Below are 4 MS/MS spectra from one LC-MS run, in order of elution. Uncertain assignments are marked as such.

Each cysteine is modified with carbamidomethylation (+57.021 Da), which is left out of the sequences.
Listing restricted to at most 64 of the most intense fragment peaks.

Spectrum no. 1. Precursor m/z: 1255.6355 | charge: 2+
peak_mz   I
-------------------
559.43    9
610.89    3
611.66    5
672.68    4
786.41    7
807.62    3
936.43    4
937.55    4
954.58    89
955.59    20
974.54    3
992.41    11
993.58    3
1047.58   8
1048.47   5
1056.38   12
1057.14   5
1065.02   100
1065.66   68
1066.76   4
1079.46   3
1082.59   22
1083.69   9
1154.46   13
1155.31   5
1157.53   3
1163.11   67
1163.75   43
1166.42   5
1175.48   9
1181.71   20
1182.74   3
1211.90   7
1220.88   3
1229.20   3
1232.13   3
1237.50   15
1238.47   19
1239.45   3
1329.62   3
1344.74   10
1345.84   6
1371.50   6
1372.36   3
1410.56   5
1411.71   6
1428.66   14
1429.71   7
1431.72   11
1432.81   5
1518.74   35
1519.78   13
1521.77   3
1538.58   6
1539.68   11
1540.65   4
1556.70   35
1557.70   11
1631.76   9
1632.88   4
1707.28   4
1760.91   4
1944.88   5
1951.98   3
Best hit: GQPVPSGQQISSYVQPANINSPNK, 0.99
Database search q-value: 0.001
Protein: CCR4-NOT transcriptional complex subunit CAF120 (CAF120, P53836)
Observed mass: 2509.256 Da
Assigned peaks:
  559.43 y5
  786.41 y7
  954.58 y9
  1082.59 y10
  1181.71 y11
  1344.74 y12
  1431.72 y13
  1518.74 y14
  1631.76 y15
  1944.88 y18
  1065.02 y20 2+
  1163.11 y22 2+
  992.41 b10
  1079.46 b11
  1166.42 b12
  1329.62 b13
  1428.66 b14
  1556.70 b15
  1951.98 b19
  936.43 y9-H2O
  937.55 y9-NH3
  974.54 b10-H2O
  1410.56 b14-H2O
  1411.71 b14-NH3
  1539.68 b15-NH3
  955.59 y9 M+1
  993.58 b10 M+1
  1083.69 y10 M+1
  1182.74 y11 M+1
  1345.84 y12 M+1
  1429.71 b14 M+1
  1432.81 y13 M+1
  1519.78 y14 M+1
  1540.65 b15-NH3 M+1
  1557.70 b15 M+1
  1632.88 y15 M+1

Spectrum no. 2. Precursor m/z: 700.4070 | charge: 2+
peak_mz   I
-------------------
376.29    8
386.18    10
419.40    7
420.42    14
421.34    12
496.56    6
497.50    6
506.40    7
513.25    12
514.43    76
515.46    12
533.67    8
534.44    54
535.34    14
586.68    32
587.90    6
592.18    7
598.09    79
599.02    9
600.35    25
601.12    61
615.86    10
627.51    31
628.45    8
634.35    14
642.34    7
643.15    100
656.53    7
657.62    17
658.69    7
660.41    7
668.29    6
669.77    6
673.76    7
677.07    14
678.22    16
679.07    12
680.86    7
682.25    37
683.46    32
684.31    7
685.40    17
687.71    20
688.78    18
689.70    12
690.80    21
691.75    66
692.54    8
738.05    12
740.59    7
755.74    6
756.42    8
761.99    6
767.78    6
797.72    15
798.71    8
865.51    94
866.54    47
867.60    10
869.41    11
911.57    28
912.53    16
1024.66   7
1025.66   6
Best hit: DLFLNGLLPNRK, 0.99
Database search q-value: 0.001
Protein: Ribosome biogenesis protein MAK21 (MAK21, Q12176)
Observed mass: 1398.799 Da
Assigned peaks:
  514.43 y4
  627.51 y5
  740.59 y6
  797.72 y7
  911.57 y8
  1024.66 y9
  513.25 y9 2+
  586.68 y10 2+
  643.15 y11 2+
  376.29 b3
  660.41 b6
  497.50 y4-NH3
  642.34 b6-H2O
  756.42 b7-NH3
  691.75 precursor-H2O 2+
  515.46 y4 M+1
  628.45 y5 M+1
  798.71 y7 M+1
  912.53 y8 M+1

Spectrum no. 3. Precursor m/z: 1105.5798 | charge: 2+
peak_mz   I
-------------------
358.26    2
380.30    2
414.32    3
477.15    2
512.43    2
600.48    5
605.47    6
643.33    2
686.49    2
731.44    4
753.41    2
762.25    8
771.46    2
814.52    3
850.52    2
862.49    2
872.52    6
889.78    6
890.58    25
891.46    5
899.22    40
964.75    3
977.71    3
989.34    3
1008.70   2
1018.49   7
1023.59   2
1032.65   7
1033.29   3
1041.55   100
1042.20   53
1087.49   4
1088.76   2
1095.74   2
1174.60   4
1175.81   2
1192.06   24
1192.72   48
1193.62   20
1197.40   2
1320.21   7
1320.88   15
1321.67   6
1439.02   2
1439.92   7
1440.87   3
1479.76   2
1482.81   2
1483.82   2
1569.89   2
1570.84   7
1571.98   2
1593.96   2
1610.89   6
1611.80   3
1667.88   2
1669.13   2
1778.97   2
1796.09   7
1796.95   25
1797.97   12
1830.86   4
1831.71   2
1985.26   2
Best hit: unassigned
Observed mass: 2209.145 Da

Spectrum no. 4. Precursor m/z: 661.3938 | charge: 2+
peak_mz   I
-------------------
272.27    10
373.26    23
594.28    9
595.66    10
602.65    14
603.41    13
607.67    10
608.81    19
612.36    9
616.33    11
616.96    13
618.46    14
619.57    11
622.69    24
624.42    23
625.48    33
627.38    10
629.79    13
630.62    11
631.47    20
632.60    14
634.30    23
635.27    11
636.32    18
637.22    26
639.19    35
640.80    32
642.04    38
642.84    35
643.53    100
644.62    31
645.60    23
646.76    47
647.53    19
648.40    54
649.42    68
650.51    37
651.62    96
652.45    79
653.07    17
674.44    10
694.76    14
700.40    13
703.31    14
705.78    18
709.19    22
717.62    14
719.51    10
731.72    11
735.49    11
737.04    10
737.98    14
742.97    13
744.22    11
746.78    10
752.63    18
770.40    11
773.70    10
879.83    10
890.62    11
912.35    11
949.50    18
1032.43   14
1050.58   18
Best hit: unassigned
Observed mass: 1320.773 Da

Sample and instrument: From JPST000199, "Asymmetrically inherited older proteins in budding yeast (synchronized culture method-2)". Sample source (organism): Saccharomyces cerevisiae. Virgin G1 cells cell-surface biotinylated, one synchronized cycle with stable-isotope amino acid labelling of new proteins; mothers and daughters separated; proteins fractionated (24 fractions) and analysed by LC-MS/MS on LTQ Orbitrap. Experimental condition: run type: fraction series; material: mother cells; time: one synchronized cell cycle from virgin G1 cells; fraction: 23. Cleaved with trypsin. The instrument in this experiment was LTQ Orbitrap. Fragments were measured at unit resolution, so match them within 0.5 m/z.